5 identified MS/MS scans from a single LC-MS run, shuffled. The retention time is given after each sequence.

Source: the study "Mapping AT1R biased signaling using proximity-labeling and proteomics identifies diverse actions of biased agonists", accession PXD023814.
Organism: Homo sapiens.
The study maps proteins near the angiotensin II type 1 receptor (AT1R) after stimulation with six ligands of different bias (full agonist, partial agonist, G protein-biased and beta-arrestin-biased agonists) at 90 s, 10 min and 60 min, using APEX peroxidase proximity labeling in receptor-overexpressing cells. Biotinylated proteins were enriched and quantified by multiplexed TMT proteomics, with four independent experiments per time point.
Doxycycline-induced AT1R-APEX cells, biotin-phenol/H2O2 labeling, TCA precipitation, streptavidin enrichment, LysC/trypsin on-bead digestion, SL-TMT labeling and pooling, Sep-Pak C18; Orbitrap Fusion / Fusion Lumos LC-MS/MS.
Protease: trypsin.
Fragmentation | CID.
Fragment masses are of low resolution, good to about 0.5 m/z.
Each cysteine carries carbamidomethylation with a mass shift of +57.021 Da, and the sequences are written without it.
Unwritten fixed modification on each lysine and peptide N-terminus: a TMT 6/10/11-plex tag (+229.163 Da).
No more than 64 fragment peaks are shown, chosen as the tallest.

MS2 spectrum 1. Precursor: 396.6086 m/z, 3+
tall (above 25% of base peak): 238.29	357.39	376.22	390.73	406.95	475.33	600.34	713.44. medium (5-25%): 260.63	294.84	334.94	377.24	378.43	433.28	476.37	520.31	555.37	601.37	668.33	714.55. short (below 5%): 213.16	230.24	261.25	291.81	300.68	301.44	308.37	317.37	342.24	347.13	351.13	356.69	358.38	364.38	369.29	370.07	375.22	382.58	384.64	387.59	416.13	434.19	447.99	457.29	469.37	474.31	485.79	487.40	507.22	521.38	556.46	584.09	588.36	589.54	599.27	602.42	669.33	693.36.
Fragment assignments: 376.22 y1 | 475.33 y2 | 238.29 y2^2+ | 588.36 y3 | 294.84 y3^2+ | 600.34 b4 | 300.68 b4^2+ | 713.44 b5 | 357.39 b5^2+ | 406.95 b6^2+ | 390.73 p-H2O^3+ | 377.24 y1 isotope | 476.37 y2 isotope | 589.54 y3 isotope | 601.37 b4 isotope | 714.55 b5 isotope
Putative peptide: VASLLVK
Reliability: good, 90%
Runners-up: -
RT (min): 46.2

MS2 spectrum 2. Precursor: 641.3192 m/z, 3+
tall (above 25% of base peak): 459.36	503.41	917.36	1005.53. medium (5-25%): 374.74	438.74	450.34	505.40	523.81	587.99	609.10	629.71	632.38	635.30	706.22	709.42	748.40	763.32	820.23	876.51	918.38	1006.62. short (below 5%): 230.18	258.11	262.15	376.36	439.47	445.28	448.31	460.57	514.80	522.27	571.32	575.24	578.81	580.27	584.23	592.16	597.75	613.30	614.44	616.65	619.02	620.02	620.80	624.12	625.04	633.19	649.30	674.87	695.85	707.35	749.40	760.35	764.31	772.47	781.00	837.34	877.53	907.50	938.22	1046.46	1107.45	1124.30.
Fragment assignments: 262.15 y2 | 448.31 y4 | 592.16 y6 | 649.30 y7 | 706.22 y8 | 763.32 y9 | 820.23 y10 | 917.36 y11 | 459.36 y11^2+ | 1046.46 y12 | 523.81 y12^2+ | 587.99 y13^2+ | 522.27 b2 | 635.30 b3 | 748.40 b4 | 876.51 b5 | 438.74 b5^2+ | 1005.53 b6 | 503.41 b6^2+ | 580.27 b8^2+ | 609.10 b9^2+ | 709.42 b12^2+ | 450.34 y11-H2O^2+ | 571.32 b8-H2O^2+ | 707.35 y8 isotope | 749.40 b4 isotope | 764.31 y9 isotope | 877.53 b5 isotope | 918.38 y11 isotope | 1006.62 b6 isotope
Putative peptide: YELLQEPGGGGSGGESR
Reliability: firm, 99%
Runners-up: -
RT (min): 21.6

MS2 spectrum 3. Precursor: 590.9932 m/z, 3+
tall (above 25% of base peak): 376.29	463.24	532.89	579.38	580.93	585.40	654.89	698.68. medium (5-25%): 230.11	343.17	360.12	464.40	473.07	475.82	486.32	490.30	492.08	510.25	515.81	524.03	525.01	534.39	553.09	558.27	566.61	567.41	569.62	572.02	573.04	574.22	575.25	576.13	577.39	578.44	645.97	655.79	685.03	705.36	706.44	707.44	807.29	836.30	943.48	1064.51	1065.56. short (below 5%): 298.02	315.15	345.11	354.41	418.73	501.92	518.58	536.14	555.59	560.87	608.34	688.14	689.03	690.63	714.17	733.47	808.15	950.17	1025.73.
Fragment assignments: 376.29 y1 | 463.24 y2 | 707.44 y4 | 343.17 b1 | 490.30 b2 | 577.39 b3 | 705.36 b4 | 418.73 b5^2+ | 475.82 b6^2+ | 1064.51 b7 | 532.89 b7^2+ | 654.89 b9^2+ | 698.68 b10^2+ | 524.03 b7-H2O^2+ | 315.15 a1 | 464.40 y2 isotope | 706.44 b4 isotope | 1065.56 b7 isotope
Putative peptide: IFSQMNNIMSK
Reliability: firm, 99%
Runners-up: -
RT (min): 63.0

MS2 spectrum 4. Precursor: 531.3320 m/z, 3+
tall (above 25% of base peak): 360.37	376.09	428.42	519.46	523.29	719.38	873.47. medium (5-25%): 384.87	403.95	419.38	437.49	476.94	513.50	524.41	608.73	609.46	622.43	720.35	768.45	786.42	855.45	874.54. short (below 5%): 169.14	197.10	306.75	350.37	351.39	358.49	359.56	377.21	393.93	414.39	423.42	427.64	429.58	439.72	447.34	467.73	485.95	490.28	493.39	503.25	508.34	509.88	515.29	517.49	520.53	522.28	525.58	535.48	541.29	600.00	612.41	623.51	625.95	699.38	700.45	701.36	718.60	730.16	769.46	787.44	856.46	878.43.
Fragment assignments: 376.09 y1 | 523.29 y2 | 622.43 y3 | 719.38 y4 | 360.37 y4^2+ | 403.95 y5^2+ | 447.34 y6^2+ | 612.41 b4 | 699.38 b5 | 350.37 b5^2+ | 786.42 b6 | 873.47 b7 | 485.95 b8^2+ | 535.48 b9^2+ | 608.73 b10^2+ | 768.45 b6-H2O | 855.45 b7-H2O | 476.94 b8-H2O^2+ | 428.42 b7-H2O^2+ or b2 | 377.21 y1 isotope | 524.41 y2 isotope | 623.51 y3 isotope | 700.45 b5 isotope | 720.35 y4 isotope | 769.46 b6-H2O isotope | 787.44 b6 isotope | 856.46 b7-H2O isotope | 874.54 b7 isotope
Putative peptide: VVLASSSPVFK
Reliability: firm, 99%
Runners-up: -
RT (min): 51.0

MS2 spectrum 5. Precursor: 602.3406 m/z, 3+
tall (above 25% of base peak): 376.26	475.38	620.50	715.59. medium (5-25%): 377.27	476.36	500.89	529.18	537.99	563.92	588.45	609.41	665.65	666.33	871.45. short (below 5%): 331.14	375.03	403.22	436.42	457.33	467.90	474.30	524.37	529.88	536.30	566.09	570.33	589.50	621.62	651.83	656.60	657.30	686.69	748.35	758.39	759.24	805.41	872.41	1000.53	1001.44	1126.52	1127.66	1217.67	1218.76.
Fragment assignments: 376.26 y1 | 475.38 y2 | 588.45 y3 | 467.90 y6^2+ | 758.39 b4 | 871.45 b5 | 436.42 b5^2+ | 1000.53 b6 | 500.89 b6^2+ | 529.18 b7^2+ | 609.41 b8^2+ | 666.33 b9^2+ | 715.59 b10^2+ | 457.33 y2-H2O | 476.36 y2 isotope | 589.50 y3 isotope | 759.24 b4 isotope | 872.41 b5 isotope | 1001.44 b6 isotope
Putative peptide: FFSFIEGCLVK
Reliability: firm, 99%
Runners-up: -
RT (min): 83.3